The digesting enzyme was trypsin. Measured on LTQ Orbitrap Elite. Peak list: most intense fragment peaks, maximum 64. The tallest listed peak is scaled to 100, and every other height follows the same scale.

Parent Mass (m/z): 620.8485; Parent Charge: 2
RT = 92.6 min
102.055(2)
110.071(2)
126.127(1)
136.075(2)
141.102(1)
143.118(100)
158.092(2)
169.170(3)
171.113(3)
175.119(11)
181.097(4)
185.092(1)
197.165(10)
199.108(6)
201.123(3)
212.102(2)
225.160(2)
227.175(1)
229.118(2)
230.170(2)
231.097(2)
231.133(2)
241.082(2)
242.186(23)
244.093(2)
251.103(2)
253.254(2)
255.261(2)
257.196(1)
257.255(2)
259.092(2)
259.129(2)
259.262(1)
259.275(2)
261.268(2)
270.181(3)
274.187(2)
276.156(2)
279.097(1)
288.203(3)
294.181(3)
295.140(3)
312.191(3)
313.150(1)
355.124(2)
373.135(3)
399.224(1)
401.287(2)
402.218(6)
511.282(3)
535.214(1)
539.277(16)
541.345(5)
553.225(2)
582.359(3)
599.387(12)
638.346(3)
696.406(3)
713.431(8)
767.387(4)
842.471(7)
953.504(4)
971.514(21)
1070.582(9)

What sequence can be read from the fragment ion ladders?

The 2+ precursor at m/z 620.8485 corresponds to a neutral mass of 1239.682 Da.

The y ladder begins at 19.018 (water plus a proton) and is read from the C-terminus:
y1 175.119: +156.101 = R
y2 288.203: +113.084 = L/I
y3 401.287: +113.084 = L/I
y5 599.387: +198.100 = tentatively P + T, order unknown
y6 713.431: +114.044 = N
y7 842.471: +129.040 = E
y8 971.514: +129.043 = E
y9 1070.582: +99.068 = V
Gap between the last y ion and the whole peptide (MH+): 170.11 = L/I with the terminal +57.02

Stepping through the b ions from the N-terminus, beginning from a proton (1.007):
b1 171.113: +170.106 = L/I with the terminal +57.02
b2 270.181: +99.068 = V
b3 399.224: +129.043 = E

Together the steps give [Carbamidomethyl]-LVEEN{198.100}LLR, with each open stretch written as its mass. L is written for L/I.

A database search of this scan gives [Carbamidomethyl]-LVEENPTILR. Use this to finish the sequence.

PT weighs 198.100, for the gap of 198.100.
Its calculated mass is 1239.682 Da, and the precursor gives 1239.682.

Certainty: strong, 90%
Labelled peaks:
102.055: immonium E
143.118: a1
158.092: y1-NH3
171.113: b1
175.119: y1
181.097: int. PT-H2O
199.108: int. PT
201.123: int. VE-CO
212.102: int. NP
227.175: int. IL
229.118: int. VE
231.097: int. EE-CO
241.082: int. EE-H2O
242.186: a2
244.093: int. EN
259.092: int. EE
270.181: b2
288.203: y2
294.181: int. PTI-H2O
295.140: int. NPT-H2O
312.191: int. PTI
313.150: int. NPT
355.124: int. EEN-H2O
373.135: int. EEN
399.224: b3
401.287: y3
582.359: y5-NH3
599.387: y5
696.406: y6-NH3
713.431: y6
842.471: y7
971.514: y8
1070.582: y9